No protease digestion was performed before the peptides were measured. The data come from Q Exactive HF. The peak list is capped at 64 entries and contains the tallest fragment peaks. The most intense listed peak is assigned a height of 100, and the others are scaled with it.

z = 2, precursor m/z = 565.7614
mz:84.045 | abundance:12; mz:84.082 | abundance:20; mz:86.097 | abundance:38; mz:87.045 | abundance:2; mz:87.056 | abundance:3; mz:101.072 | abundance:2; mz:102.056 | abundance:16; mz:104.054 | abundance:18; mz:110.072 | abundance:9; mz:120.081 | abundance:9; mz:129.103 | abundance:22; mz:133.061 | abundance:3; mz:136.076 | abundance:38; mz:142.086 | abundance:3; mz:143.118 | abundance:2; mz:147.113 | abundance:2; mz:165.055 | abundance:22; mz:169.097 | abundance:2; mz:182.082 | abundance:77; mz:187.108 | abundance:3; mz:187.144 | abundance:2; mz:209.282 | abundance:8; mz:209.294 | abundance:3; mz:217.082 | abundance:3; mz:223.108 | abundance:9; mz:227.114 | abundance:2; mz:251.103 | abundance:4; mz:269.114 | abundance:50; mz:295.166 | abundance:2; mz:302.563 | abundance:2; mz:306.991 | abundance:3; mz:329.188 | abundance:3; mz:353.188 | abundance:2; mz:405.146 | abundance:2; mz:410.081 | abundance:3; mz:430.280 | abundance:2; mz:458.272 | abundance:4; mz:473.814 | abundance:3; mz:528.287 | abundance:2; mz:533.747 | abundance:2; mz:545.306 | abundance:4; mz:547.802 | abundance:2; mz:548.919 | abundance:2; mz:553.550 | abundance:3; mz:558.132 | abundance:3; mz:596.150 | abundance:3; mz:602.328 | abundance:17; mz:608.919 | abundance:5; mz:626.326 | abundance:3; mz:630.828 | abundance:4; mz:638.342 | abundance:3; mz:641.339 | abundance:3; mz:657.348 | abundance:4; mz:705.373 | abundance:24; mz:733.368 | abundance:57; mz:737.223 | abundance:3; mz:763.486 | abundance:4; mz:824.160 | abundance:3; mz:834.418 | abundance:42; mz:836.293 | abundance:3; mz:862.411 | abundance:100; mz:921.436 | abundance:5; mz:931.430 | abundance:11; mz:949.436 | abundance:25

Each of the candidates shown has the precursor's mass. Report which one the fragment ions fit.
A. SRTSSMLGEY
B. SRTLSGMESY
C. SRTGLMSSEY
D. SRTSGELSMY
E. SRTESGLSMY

SRTLSGMESY, option B. Ion matches (b and y): 2 for A, 8 for B, 3 for C, 2 for D and 2 for E.

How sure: 99%
Fragment ions: 182.082 [y1], 269.114 [y2], 458.272 [b4], 545.306 [b5], 602.328 [b6], 733.368 [b7], 862.411 [b8], 949.436 [b9], 251.103 [y2-H2O], 227.114 [b2-NH3], 931.430 [b9-H2O], 430.280 [a4], 705.373 [a7], 834.418 [a8], 217.082 [int. ES], 405.146 [int. SGME], 84.045 [immonium E-H2O], 86.097 [immonium L/I], 102.056 [immonium E], 104.054 [immonium M], 136.076 [immonium Y]